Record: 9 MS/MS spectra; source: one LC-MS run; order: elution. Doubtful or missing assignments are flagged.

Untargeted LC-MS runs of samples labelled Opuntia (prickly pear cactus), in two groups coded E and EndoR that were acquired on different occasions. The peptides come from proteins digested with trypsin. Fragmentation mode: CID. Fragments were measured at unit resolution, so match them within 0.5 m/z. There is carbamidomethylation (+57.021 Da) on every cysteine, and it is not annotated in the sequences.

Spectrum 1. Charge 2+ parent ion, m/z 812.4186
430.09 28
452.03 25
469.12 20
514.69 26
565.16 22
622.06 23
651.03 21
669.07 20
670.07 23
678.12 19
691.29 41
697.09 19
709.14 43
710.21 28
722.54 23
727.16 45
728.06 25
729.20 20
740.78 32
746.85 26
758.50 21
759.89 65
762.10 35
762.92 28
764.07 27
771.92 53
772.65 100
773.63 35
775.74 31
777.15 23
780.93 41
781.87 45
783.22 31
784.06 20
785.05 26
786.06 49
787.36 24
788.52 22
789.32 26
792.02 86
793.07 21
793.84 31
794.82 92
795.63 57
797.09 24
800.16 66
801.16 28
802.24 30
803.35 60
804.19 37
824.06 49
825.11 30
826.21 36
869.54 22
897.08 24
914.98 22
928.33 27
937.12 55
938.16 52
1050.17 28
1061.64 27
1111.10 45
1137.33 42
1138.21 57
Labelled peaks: {"y4": 452.03, "y5": 565.16, "y6": 622.06, "y7": 709.14, "y8": 824.06, "y9": 937.12, "y10": 1050.17, "y11": 1137.33, "b8": 800.16, "b7-H2O": 669.07, "b7-NH3": 670.07, "y9++ or b5-H2O": 469.12, "p-H2O++": 803.35, "b8 isotope": 801.16, "y8 isotope": 825.11}
Sequences that fit: {"ASNTLSIIDSGIGM[Oxidation]TK": "99%"}

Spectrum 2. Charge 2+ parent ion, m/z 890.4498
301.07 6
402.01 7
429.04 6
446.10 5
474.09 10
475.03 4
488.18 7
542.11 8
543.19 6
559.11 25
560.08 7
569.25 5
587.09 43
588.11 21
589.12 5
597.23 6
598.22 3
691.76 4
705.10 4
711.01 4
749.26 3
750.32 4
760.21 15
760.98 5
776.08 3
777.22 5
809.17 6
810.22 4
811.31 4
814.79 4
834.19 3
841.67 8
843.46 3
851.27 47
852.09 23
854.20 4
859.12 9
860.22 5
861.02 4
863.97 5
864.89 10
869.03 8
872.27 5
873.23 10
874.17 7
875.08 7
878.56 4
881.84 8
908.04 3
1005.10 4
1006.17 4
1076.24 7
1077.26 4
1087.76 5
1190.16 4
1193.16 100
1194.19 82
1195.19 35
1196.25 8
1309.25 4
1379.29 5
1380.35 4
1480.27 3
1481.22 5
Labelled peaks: {"y6": 809.17, "y7": 908.04, "y10": 1193.16, "y10++": 597.23, "y14++": 760.21, "b5": 474.09, "b6": 587.09, "b9": 872.27, "b6-H2O": 569.25, "b9-H2O": 854.20, "a5": 446.10, "a6": 559.11, "b6 isotope": 588.11, "y10 isotope": 1194.19}
Sequences that fit: {"IFVGGIPTSVNEDEFR": "90%"}

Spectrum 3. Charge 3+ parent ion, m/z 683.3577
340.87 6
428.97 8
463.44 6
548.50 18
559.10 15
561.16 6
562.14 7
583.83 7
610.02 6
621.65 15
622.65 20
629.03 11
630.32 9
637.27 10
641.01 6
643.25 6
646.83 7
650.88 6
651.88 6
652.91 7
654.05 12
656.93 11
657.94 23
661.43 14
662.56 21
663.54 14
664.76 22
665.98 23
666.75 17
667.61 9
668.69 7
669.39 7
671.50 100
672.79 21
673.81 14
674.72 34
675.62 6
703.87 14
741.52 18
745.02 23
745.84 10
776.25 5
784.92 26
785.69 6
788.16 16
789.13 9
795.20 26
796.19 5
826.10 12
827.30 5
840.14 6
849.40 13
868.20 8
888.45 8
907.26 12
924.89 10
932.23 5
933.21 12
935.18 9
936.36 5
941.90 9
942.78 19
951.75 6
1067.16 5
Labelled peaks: {"y5": 559.10, "y7": 788.16, "y10++": 562.14, "b8": 741.52, "b10++": 463.44, "b12-H2O++": 548.50, "b16-H2O++": 784.92, "b17-H2O++": 849.40, "y7 isotope": 789.13}
Sequences that fit: {"LALVTGGEIASTFDNPESVK": "90%"}

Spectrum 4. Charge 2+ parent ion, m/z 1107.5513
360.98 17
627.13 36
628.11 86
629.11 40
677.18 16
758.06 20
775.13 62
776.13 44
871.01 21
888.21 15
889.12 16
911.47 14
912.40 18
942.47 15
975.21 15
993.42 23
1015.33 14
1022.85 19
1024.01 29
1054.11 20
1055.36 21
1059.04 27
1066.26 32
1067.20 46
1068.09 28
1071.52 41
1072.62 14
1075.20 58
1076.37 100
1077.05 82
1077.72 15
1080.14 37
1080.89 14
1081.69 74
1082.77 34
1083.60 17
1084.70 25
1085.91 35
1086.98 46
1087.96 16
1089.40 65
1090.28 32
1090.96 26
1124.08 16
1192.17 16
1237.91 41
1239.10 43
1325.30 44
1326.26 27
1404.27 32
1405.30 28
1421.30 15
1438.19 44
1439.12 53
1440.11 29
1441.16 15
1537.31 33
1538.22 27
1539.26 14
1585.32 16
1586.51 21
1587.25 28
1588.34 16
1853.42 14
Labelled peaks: {"y3": 360.98, "y6": 628.11, "y10": 1124.08, "y13": 1325.30, "y15": 1537.31, "y18++": 911.47, "b8": 888.21, "b9": 975.21, "b11": 1089.40, "b15": 1585.32, "b8-NH3": 871.01, "b10-NH3": 1015.33, "b7-NH3 or y7-NH3": 758.06, "y7 or b7": 775.13, "b14-NH3 or y14-NH3": 1421.30, "y6 isotope": 629.11, "b11 isotope": 1090.28, "y13 isotope": 1326.26, "y15 isotope": 1538.22}
Sequences that fit: {"DLYGNIVLSGGTTM[Oxidation]FPGIADR with an M+1 precursor": "75%"}

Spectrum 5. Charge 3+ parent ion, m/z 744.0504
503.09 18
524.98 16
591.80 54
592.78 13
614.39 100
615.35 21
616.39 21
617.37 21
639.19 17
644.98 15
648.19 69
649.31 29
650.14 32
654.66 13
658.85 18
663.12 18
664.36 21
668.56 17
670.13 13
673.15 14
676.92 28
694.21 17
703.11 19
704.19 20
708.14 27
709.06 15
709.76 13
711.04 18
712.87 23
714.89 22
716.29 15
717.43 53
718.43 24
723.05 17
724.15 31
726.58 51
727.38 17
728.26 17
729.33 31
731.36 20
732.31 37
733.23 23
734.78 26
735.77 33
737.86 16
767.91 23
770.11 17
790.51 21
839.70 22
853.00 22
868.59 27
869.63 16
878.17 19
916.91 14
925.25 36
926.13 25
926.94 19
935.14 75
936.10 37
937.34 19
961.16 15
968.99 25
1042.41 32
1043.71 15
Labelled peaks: {"y5": 650.14, "y7": 878.17, "y8": 935.14, "b10++": 591.80, "b11++": 648.19, "b17++": 968.99, "b18++": 1042.41, "b13-H2O++": 732.31, "y8 isotope": 936.10}
Sequences that fit: {"EQGIQEIQQQIGEVNEIFK": "90%"}

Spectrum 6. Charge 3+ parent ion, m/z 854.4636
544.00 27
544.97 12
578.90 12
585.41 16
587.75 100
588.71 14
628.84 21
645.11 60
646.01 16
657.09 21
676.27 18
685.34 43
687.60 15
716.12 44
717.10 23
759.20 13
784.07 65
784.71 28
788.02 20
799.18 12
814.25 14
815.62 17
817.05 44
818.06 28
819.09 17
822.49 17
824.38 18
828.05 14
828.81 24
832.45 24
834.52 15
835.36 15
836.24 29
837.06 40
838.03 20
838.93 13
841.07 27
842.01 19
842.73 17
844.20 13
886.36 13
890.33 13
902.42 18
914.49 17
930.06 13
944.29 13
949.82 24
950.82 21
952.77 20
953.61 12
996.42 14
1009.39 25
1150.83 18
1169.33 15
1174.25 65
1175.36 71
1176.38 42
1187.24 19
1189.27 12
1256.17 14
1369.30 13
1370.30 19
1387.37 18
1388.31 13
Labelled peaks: {"y6": 645.11, "y7": 716.12, "y8": 817.05, "y11": 1174.25, "y11++": 587.75, "y13++": 687.60, "y15++": 788.02, "y17++": 902.42, "y18++": 952.77, "b6": 657.09, "b8": 886.36, "y8-H2O": 799.18, "b13-H2O++": 685.34, "b18-H2O++": 949.82, "y5 or b5": 544.00, "y19++ or b19++": 1009.39, "y6 isotope": 646.01, "y7 isotope": 717.10, "y8 isotope": 818.06}
Sequences that fit: {"IELSTLTQTSISLPFITATQDGPK": "90%"}

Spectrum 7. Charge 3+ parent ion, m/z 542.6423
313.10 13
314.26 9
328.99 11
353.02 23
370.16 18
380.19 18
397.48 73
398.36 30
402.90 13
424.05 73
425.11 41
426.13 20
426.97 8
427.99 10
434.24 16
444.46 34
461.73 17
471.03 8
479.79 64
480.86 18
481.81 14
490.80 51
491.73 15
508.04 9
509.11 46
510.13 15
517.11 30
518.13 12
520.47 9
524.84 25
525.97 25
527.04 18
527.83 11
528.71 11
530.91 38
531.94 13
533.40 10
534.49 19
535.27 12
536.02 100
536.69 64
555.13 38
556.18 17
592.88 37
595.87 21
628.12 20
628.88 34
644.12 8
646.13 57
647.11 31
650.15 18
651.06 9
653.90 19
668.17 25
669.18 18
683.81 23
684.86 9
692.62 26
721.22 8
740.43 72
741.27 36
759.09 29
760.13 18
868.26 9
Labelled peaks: {"y4": 517.11, "y5": 646.13, "y6++": 380.19, "y7++": 444.46, "y8++": 479.79, "y9++": 536.02, "y10++": 592.88, "b6": 668.17, "b8++": 434.24, "b9++": 490.80, "b13++": 740.43, "b3-H2O": 353.02, "b4-H2O": 424.05, "b7-H2O": 721.22, "b7++ or y3-H2O": 370.16, "b5 or b10++": 555.13, "y5-H2O or y11++": 628.12, "y4 isotope": 518.13, "y5 isotope": 647.11}
Sequences that fit: {"ELQAIIAQLEEQLK": "99%"}

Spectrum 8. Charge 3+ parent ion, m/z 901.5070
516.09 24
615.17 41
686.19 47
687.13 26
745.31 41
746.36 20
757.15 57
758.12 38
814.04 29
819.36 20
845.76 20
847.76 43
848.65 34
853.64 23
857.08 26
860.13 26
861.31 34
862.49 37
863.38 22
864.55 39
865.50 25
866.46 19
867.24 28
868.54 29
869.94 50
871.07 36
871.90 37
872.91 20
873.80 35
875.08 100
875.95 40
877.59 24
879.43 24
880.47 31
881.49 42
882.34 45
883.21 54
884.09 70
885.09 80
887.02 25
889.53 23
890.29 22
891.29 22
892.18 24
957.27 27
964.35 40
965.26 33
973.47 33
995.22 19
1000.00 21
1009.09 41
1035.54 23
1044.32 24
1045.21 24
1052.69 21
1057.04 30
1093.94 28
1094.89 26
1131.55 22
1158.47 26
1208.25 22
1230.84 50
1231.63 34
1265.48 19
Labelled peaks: {"y4": 516.09, "y5": 615.17, "y6": 686.19, "y7": 757.15, "y9": 957.27, "b16++": 873.80, "b19++": 1009.09, "b20++": 1044.32, "b21++": 1093.94, "b22++": 1158.47, "b23++": 1208.25, "b19-H2O++": 1000.00, "b20-H2O++": 1035.54, "b18++ or b9": 973.47, "y6 isotope": 687.13}
Sequences that fit: {"EKLDSTVLSQPAIYVTSLAAVEVLR": "70%", "EKLDSTVISQPAIYVTSLAAVEVLR": "20%"}

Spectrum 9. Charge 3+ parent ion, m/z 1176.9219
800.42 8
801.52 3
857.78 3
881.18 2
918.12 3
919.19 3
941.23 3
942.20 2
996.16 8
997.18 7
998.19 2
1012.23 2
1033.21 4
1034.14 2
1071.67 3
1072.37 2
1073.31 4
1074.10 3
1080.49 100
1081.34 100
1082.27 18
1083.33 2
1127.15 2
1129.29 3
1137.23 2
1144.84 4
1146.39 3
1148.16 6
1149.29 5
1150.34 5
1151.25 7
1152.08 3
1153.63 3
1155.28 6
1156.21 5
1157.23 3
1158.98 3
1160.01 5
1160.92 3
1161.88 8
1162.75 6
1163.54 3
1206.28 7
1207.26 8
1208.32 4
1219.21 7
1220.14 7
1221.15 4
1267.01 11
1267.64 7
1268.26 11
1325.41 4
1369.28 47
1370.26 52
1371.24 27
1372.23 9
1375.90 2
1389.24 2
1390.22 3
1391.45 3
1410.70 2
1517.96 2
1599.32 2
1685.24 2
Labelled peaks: {"y10": 1148.16, "y11": 1219.21, "y13": 1389.24, "y21++": 1080.49, "y22++": 1161.88, "y24++": 1267.01, "b10": 881.18, "b11": 996.16, "b13": 1206.28, "b14": 1369.28, "y11 isotope": 1220.14}
Sequences that fit: {"VAGGPLGEVTDPLYPGGSFDPLGLAEDPEAFAELK": "90%"}